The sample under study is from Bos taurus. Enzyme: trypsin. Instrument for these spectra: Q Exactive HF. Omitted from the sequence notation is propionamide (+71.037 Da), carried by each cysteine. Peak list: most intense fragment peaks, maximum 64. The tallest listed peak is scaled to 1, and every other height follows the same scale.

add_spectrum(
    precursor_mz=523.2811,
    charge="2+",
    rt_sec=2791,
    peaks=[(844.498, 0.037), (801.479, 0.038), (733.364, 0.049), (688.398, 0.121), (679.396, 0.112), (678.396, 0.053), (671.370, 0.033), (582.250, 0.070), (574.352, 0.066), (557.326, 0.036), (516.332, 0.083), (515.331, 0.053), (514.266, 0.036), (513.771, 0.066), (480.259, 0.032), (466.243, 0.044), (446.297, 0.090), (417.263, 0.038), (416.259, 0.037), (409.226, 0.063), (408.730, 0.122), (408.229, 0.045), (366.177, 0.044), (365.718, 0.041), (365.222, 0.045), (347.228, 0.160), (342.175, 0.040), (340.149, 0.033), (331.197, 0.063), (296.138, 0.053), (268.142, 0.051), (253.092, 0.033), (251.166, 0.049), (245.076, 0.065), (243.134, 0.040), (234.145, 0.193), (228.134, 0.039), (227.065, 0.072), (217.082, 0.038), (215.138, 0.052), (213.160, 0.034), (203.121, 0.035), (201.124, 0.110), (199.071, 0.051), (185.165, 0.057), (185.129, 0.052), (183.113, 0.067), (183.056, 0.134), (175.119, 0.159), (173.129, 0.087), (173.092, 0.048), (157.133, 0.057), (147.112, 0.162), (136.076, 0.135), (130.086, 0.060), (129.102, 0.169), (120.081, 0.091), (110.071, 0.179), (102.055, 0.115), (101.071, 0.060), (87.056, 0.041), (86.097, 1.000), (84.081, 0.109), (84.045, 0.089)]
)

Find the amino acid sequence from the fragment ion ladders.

The 2+ precursor at m/z 523.2811 corresponds to a neutral mass of 1044.548 Da.

Here is the y series, read from the C-terminus and starting from water plus a proton (19.018):
y1 147.112: +128.094 = K
y2 234.145: +87.033 = S
y3 347.228: +113.083 = L/I
y4 446.297: +99.069 = V
y5 574.352: +128.055 = Q
y6 688.398: +114.046 = N
y7 801.479: +113.081 = L/I
From the last y ion to the intact peptide (MH+): 244.08 = a mass that would fit D + E, or M(+15.99) + P

Sequence with mass gaps: {244.08}LNQVLSK. I and L are not distinguished.

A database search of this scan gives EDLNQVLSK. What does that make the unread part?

Gap 244.08 -> ED (244.070)
Calculated mass 1044.545 Da; observed 1044.548 Da.

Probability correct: 0.99
Fragment annotation: 147.11 y1 | 234.15 y2 | 347.23 y3 | 446.30 y4 | 574.35 y5 | 688.40 y6 | 801.48 y7 | 245.08 b2 | 129.10 y1-H2O | 130.09 y1-NH3 | 215.14 y4-NH3(2+) | 557.33 y5-NH3 | 671.37 y6-NH3 | 227.07 b2-H2O | 340.15 b3-H2O | 582.25 b5-H2O | 102.06 a1 | 217.08 a2 | 173.13 int LS-CO | 183.11 int LS-H2O | 185.17 int VL-CO | 201.12 int LS | 213.16 int VL | 228.13 int LN | 342.18 int NQV | 84.05 imm(E-H2O) | 84.08 imm(K-NH3) | 86.10 imm(L/I) | 87.06 imm(N) | 101.07 imm(Q)